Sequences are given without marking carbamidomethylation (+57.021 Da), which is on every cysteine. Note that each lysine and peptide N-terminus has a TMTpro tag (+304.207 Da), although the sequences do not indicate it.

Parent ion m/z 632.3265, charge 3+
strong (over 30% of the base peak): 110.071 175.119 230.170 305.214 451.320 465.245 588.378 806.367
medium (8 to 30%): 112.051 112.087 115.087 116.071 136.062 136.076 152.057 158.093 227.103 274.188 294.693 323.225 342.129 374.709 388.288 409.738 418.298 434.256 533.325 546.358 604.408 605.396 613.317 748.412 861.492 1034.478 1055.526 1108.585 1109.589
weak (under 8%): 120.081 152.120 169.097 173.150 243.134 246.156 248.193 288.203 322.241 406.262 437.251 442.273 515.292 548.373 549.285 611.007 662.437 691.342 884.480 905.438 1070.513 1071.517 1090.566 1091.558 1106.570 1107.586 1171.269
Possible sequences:
1. CPEDVELCHK [0.99]
Formula: C68[13C]14H133N17[15N]4O25S2; Calculated monoisotopic mass: 1893.9574 Da; Precursor error: +0.1 ppm; Matched intensity: 46%; Bond coverage: 8 of 9; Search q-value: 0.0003; Protein match: Asparaginyl-tRNA synthetase (NARS2, Q96I59); Protein positions: 291-300; Observed mass: 1893.958 Da
Identified fragments: {"110.07": "imm H", "294.69": "y2^2", "305.21": "cleaved tag", "342.13": "internal-PED", "374.71": "y3^2", "437.25": "a1", "451.32": "y1", "465.25": "b1", "588.38": "y2", "691.34": "b3", "748.41": "y3", "806.37": "b4", "861.49": "y4", "905.44": "b5", "1034.48": "b6"}

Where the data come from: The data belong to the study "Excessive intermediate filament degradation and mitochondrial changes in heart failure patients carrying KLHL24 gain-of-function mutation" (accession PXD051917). Species: Homo sapiens. Proteolysis was carried out with trypsin. Fragmentation by HCD; spectra measured on Orbitrap Exploris 480.